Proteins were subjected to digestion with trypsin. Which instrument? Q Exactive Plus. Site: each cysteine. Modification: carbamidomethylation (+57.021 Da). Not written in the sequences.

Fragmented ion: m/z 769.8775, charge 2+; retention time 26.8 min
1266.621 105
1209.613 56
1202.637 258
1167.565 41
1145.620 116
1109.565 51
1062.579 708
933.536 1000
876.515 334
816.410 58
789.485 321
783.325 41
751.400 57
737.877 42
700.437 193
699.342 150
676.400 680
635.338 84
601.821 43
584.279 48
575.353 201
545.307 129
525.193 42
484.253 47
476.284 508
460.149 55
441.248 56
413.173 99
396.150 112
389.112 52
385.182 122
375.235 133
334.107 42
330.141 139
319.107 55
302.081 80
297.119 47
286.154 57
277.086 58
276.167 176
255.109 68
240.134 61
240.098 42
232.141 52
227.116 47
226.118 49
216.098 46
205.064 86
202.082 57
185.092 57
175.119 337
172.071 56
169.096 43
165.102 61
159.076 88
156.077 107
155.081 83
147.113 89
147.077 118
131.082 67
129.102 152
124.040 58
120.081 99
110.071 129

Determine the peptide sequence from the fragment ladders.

The precursor at m/z 769.8775, charge 2+, has a neutral mass of 1537.740 Da.

Start at 19.018 (water plus a proton) and follow the y series from the C-terminus:
y1 175.119: +156.101 = R
y2 276.167: +101.048 = T
y3 375.235: +99.068 = V
y4 476.284: +101.049 = T
y5 575.353: +99.069 = V
y6 676.400: +101.047 = T
y7 789.485: +113.085 = L/I
y8 876.515: +87.030 = S
y9 933.536: +57.021 = G
y10 1062.579: +129.043 = E
y11 1209.613: +147.034 = M(+15.99)
The last y ion falls 329.13 short of MH+, which corresponds to a gap, not read here

Stepping through the b ions from the N-terminus, beginning from a proton (1.007):
b2 159.076: +158.069 = a gap that may be A + S, or G + T (this step gives no order)
b4 330.141: +171.065 = a gap that may be G + N (this step gives no order)

Putting the steps together: [gap 158.069][gap 171.065]M(ox)EGSLTVTVTR. This is not a full sequence. I and L are not distinguished.

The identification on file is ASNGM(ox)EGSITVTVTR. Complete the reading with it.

AS weighs 158.069, for the gap of 158.069.
NG weighs 171.064, for the gap of 171.065.
Its calculated mass is 1537.741 Da, and the precursor gives 1537.740.

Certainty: 99%
Peak assignments: y1+ +R 175.12; y2+ +T 276.17; y3+ +V 375.24; y4+ +T 476.28; y5+ +V 575.35; y6+ +T 676.40; y7+ +I 789.49; y8+ +S 876.52; y9+ +G 933.54; y10+ +E 1062.58; y11+ +M(ox) 1209.61; b2+ +AS 159.08; b4+ +NG 330.14; y11-CH4SO+ 1145.62; y12-CH4SO+ 1202.64; b3-H2O+ 255.11; b5-NH3+ 460.15; a2+ 131.08; precursor-CH4SO++ 737.88; int(NG) 172.07; int(SN) 202.08; int(GM(ox)) 205.06; int(M(ox)E) 277.09; int(NGM(ox)) 319.11; int(GM(ox)E) 334.11